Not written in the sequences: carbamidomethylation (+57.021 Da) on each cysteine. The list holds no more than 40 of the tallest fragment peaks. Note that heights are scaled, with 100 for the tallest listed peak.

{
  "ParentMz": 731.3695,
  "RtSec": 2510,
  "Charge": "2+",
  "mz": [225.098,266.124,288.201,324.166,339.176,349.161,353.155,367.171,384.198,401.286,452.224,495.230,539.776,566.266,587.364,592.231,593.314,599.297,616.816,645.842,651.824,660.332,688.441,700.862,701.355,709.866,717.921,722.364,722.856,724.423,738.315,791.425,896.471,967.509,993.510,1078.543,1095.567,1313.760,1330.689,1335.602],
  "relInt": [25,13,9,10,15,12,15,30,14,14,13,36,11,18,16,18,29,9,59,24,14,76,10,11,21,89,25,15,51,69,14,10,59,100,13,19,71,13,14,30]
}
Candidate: (carb)-VSHQAGDHWLIR [0.99]
Formula: C64H96N22O18; Calculated monoisotopic mass: 1460.7273 Da; Explained intensity: 68%; Neutral mass: 1460.724 Da
Identified fragments: int. SH 225.098, int. HQ 266.124, y2 288.201, a3 339.176, b3-H2O 349.161, int. SHQ 353.155, b3 367.171, y3 401.286, b4 495.230, y9-NH3++ 539.776, b5 566.266, y4 587.364, y10++ 616.816, y11-NH3++ 651.824, y11++ 660.332, precursor-H2O++ 722.364, precursor-NH3++ 722.856, y5 724.423, b7 738.315, y7 896.471, y8 967.509, y9-NH3 1078.543, y9 1095.567

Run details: The biological material was derived from Homo sapiens. Sample conditions: strain: BT-474; material: cultured breast cancer cells; extract: full proteome, hydrophilic strong anion exchange fractionation; fraction: 8. Proteins were digested with trypsin. Fragment ions were generated by HCD.